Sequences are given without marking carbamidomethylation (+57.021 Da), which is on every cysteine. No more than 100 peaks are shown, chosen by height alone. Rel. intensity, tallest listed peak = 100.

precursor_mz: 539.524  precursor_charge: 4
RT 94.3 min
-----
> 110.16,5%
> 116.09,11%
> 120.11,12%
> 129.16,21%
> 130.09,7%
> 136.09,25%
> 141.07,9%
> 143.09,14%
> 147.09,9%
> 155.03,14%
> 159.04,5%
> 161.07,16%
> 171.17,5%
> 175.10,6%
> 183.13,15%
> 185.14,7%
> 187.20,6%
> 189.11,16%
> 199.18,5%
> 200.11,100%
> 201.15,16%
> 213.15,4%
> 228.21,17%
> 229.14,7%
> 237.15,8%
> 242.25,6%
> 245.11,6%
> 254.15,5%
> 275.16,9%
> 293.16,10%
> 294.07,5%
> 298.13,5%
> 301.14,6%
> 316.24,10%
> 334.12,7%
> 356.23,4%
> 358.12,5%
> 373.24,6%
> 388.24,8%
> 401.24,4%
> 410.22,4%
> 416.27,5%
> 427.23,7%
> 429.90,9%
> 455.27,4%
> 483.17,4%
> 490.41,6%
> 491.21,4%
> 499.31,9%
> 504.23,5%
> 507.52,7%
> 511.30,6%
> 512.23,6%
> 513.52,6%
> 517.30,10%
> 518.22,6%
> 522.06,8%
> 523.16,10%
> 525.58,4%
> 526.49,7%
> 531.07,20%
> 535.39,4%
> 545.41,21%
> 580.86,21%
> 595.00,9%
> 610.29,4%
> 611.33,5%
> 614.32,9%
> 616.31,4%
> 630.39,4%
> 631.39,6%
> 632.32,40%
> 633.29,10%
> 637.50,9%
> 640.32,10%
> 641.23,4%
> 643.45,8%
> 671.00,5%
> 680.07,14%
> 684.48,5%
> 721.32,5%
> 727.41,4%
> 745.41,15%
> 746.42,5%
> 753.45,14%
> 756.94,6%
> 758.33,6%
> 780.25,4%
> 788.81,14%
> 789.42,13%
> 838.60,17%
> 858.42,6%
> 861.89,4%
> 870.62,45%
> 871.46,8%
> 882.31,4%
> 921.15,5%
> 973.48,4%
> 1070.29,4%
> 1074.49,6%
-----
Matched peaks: 147.09 (y1 +K); 275.16 (y2 +K); 388.24 (y3 +L); 517.30 (y4 +E); 632.32 (y5 +D); 745.41 (y6 +L); 858.42 (y7 +L); 429.90 (y7²⁺); 973.48 (y8 +N(deam)); 1074.49 (y9 +T); 611.33 (y10²⁺ +F); 680.07 (y11²⁺ +H); 788.81 (y13²⁺ +AM(ox)); 870.62 (y14²⁺ +Y); 580.86 (y14³⁺); 921.15 (y15²⁺ +T); 228.21 (b2 +NI); 416.27 (b4 +ST); 499.31 (y4-H2O); 727.41 (y6-H2O); 298.13 (b3-NH3); 640.32 (b11-H2O²⁺); 200.11 (a2); 614.32 (y5-H2O or y15³⁺); 753.45 (y12²⁺ or b13-H2O²⁺); 110.16 (imm(H)); 120.11 (imm(F)); 136.09 (imm(Y)); 746.42 (y6 13C)
Shortlist:
#1 NISTYAM(ox)HFTN(deam)LLDELKK (almost certain, 98%)
Mods: oxidation on M7 and deamidation on N11 | Monoisotopic mass: 2154.0667 Da | Share of listed intensity explained: 45% | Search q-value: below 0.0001 | Protein: Uncharacterized protein (SPN3US_0022, G5DEB5) | Measured neutral mass: 2154.067 Da

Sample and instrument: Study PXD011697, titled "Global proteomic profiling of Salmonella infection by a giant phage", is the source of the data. Species of origin: Salmonella phage SPN3US. Experimental condition: material: cells; medium: M9CA medium with glucose. The peptides result from digestion with trypsin. Acquisition instrument: Orbitrap Fusion Lumos. Fragment masses are of low resolution, good to about 0.5 m/z.